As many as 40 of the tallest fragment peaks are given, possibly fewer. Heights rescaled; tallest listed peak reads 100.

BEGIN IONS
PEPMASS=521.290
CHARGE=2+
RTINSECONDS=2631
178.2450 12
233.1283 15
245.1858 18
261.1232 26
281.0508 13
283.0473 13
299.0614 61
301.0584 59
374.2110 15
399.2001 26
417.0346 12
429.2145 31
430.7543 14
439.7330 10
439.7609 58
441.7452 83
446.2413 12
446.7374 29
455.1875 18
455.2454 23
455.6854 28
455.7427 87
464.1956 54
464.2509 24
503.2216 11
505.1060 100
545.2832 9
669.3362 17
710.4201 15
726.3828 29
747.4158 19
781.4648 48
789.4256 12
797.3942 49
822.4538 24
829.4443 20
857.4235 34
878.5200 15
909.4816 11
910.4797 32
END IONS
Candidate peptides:
#1 YPATVHGALL (99%)
PTMs: none | Chemical formula: C49H76N12O13 | Theoretical neutral mass: 1040.5655 Da | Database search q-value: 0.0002 | Precursor neutral mass: 1040.565 Da | Stretches of unproven order: T4-H6, G7-A8
Annotated peaks:
* 245.1858 = y2
* 710.4201 = y7
* 781.4648 = y8
* 439.7609 = y9++
* 261.1232 = b2
* 669.3362 = b6
* 797.3942 = b8
* 399.2001 = b8++
* 910.4797 = b9
* 455.7427 = b9++
* 430.7543 = y9-H2O++
* 446.7374 = b9-H2O++
* 233.1283 = a2

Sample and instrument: The analysed material came from Homo sapiens. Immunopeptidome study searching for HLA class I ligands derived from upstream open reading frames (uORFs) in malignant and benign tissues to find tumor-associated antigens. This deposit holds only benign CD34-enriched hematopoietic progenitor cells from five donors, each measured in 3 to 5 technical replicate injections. Experimental condition: material: CD34-enriched hematopoietic progenitor cells from mobilized blood; clinical group: benign (no hematological malignancy); extract: HLA class I peptides (W6/32 immunoaffinity); method: nano-LC-MS/MS, Orbitrap Fusion Lumos, CID, positive. Digestion enzyme: none used. Fragment ions were generated by CID.